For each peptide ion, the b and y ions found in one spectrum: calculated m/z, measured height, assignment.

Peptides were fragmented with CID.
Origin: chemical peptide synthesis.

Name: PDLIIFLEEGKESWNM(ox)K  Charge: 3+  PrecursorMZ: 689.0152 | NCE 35
204.599 1 y3++
213.087 14 b2
294.148 3 y2
297.639 3 y4++
326.171 25 b3
341.155 3 y5++
408.191 5 y3
439.255 19 b4
469.724 3 y7++
498.234 12 y8++
552.339 15 b5
562.756 11 y9++
594.270 14 y4
627.277 17 y10++
628.350 11 b11++
681.302 14 y5
692.872 1 b12++
699.408 10 b6
736.388 8 b13++
757.353 84 y12++
810.345 23 y6
812.492 9 b7
813.895 92 y13++
829.427 14 b14++
870.437 85 y14++
886.449 7 b15++
926.979 100 y15++
938.440 4 y7
941.534 15 b8
959.966 11 b16++
984.493 57 y16++
995.461 8 y8
1070.577 5 b9
1124.504 4 y9
1127.598 1 b10
1253.547 3 y10
1255.693 1 b11
1366.631 1 y11
1384.736 1 b12
1471.768 1 b13
1513.699 1 y12
1657.847 1 b14
1771.890 1 b15

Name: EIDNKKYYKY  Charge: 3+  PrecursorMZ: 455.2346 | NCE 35
182.081 30 y1
237.123 1 y3++
243.134 4 b2
310.176 6 y2
318.655 14 y4++
358.161 1 b3
364.701 10 b6++
382.703 11 y5++
446.232 41 b7++
446.750 19 y6++
472.204 1 b4
473.239 7 y3
503.771 77 y7++
527.764 1 b8++
561.285 48 y8++
591.811 100 b9++
600.299 19 b5
636.303 14 y4
728.394 15 b6
764.398 1 y5
892.493 1 y6
1054.520 1 b8

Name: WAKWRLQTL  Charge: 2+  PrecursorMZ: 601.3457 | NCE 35
233.150 8 y2
258.124 10 b2
361.208 1 y3
386.219 5 b3
408.740 1 y6++
421.245 2 b6++
472.787 100 y7++
474.292 2 y4
485.275 26 b7++
508.306 28 y8++
535.798 56 b8++
572.298 11 b4
630.393 23 y5
728.399 9 b5
816.473 85 y6
841.483 8 b6
944.568 29 y7
969.542 12 b7
1015.605 8 y8
1070.589 1 b8

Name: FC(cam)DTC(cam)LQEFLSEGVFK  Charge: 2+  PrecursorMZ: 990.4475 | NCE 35
294.181 6 y2
308.106 5 b2
393.250 3 y3
423.133 9 b3
450.271 19 y4
524.181 9 b4
528.274 1 y9++
579.314 12 y5
592.303 1 y10++
666.346 75 y6
684.212 8 b5
728.861 2 y12++
779.385 47 y13++
779.430 47 y7
797.296 18 b6
836.898 2 y14++
916.913 4 y15++
925.354 19 b7
926.498 100 y8
1054.397 16 b8
1055.541 60 y9
1183.599 50 y10
1201.465 14 b9
1296.683 35 y11
1314.549 30 b10
1401.581 5 b11
1456.714 23 y12
1530.624 7 b12
1557.762 15 y13
1587.645 2 b13
1672.789 17 y14
1686.714 9 b14
1832.819 1 y15
1833.782 4 b15

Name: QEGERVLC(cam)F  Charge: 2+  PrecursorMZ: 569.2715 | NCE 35
166.086 10 y1
258.108 6 b2
315.130 1 b3
326.117 100 y2
350.175 1 b6++
406.717 7 b7++
412.210 1 y6++
439.201 23 y3
444.173 5 b4
486.732 70 b8++
505.242 4 y8++
538.269 13 y4
600.274 4 b5
694.370 12 y5
699.342 12 b6
812.426 39 b7
823.413 2 y6
880.435 25 y7
972.457 7 b8
1009.477 2 y8

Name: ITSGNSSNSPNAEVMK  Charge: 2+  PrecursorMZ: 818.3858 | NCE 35
278.153 10 y2
302.171 1 b3
359.193 1 b4
377.222 22 y3
438.218 2 y8++
473.235 9 b5
495.240 1 y9++
506.264 25 y4
560.267 5 b6
577.301 9 y5
582.272 3 y11++
639.293 4 y12++
647.299 11 b7
667.804 7 y13++
691.344 4 y6
711.320 90 y14++
761.342 30 b8
761.844 30 y15++
788.397 100 y7
848.374 12 b9
875.429 62 y8
945.427 1 b10
989.472 42 y9
1059.470 7 b11
1076.504 49 y10
1130.507 7 b12
1163.536 36 y11
1259.550 15 b13
1277.579 10 y12
1334.600 10 y13
1358.618 12 b14
1421.633 13 y14
1489.659 7 b15
1522.680 1 y15

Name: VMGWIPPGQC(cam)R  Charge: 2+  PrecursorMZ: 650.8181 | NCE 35
231.116 1 b2
288.138 1 b3
309.145 1 y5++
335.150 1 y2
357.671 4 y6++
414.213 1 y7++
463.208 1 y3
474.217 8 b4
507.253 1 y8++
520.230 1 y4
535.764 2 y9++
587.301 56 b5
601.284 2 y10++
617.282 3 y5
684.354 2 b6
714.335 100 y6
781.407 1 b7
827.419 13 y7
838.428 1 b8
966.487 1 b9
1013.499 1 y8
1070.520 3 y9
1126.517 1 b10
1201.561 1 y10